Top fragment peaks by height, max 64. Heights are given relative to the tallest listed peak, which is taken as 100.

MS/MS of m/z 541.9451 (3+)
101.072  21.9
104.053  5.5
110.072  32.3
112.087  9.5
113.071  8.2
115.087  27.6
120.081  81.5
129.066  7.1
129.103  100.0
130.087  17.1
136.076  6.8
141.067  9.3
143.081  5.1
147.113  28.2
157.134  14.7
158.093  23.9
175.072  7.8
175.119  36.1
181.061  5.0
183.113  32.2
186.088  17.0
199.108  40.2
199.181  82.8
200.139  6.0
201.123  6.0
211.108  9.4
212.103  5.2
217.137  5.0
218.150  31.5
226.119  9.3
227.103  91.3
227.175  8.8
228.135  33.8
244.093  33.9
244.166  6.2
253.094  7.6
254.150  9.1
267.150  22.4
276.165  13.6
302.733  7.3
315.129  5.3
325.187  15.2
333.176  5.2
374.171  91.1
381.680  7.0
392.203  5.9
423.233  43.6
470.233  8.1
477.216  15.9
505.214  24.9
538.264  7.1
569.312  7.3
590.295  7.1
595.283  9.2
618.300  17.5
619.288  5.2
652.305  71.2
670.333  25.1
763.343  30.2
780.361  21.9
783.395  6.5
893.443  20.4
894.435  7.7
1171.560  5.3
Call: IIPEFMLQGGDFTR
Probability correct: 99%
Competing matches: none
Modifications: none; Explained intensity: 45%; Bond coverage: 10 of 13; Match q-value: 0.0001; Protein: Peptidyl-prolyl cis-trans isomerase, mitochondrial (csr-1, P10255); Residues: 111-124; Order taken from the database: P3-E4, F5-M6
Peak labels:
y1 175.12
y2 276.17
y3 423.23
y4 538.26
y5 595.28
y6 652.31
y7 780.36
y8 893.44
y10 1171.56
b2 227.18
y1-NH3 158.09
y7-NH3 763.34
y7-H2O 2+ 381.68
a2 199.18
int. PEF 374.17
int. FML 392.20
int. PEFM 505.21
Q immonium 101.07
M immonium 104.05
R-NH3 immonium 112.09
F immonium 120.08

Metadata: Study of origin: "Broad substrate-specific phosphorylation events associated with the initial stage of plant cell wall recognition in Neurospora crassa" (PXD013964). The sample was sourced from Neurospora crassa. Cleaved with trypsin. Acquisition instrument: Q Exactive.